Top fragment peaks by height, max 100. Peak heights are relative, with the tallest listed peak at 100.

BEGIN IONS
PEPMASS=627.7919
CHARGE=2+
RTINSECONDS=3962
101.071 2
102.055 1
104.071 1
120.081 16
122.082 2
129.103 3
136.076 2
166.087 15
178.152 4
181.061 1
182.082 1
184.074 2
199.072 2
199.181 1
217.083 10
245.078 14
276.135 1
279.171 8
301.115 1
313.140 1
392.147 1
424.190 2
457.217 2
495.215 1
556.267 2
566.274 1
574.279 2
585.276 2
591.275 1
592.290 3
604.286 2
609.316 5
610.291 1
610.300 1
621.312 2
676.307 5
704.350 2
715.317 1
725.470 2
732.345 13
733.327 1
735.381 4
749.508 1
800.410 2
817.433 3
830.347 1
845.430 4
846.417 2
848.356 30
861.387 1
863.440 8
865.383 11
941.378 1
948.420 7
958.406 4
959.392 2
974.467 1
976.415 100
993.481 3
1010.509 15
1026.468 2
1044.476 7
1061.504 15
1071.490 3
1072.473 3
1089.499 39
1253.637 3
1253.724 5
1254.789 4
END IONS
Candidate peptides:
1) DEFQRGDQLF	0.99
Molecular formula: C55H79N15O19
Calculated mass: 1253.5677 Da
Share of listed intensity explained: 75%
Cleavages seen: 8 of 9
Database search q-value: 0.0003
From protein: Zinc finger SWIM domain-containing protein 8 (ZSWIM8, A7E2V4)
Position in protein: 132-141
Species: Homo sapiens
Neutral mass: 1253.569 Da
Identified fragments: 166.09 (y1) | 279.17 (y2) | 735.38 (y6) | 863.44 (y7) | 1010.51 (y8) | 245.08 (b2) | 392.15 (b3) | 676.31 (b5) | 733.33 (b6) | 848.36 (b7) | 976.42 (b8) | 1089.50 (b9) | 845.43 (y7-H2O) | 846.42 (y7-NH3) | 993.48 (y8-NH3) | 715.32 (b6-H2O) | 830.35 (b7-H2O) | 958.41 (b8-H2O) | 959.39 (b8-NH3) | 1071.49 (b9-H2O) | 1072.47 (b9-NH3) | 217.08 (a2) | 948.42 (a8) | 1061.50 (a9) | 276.14 (int. FQ) | 301.12 (int. GDQ) | 457.22 (int. QRGD) | 101.07 (imm Q) | 102.06 (imm E) | 120.08 (imm F)

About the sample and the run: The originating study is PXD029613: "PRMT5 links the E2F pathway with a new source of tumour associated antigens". Sample origin: Homo sapiens. Conditions of this sample: strain: HCT116; material: colon cancer cells. No protease was used to prepare these peptides. Source instrument: Orbitrap Fusion Lumos.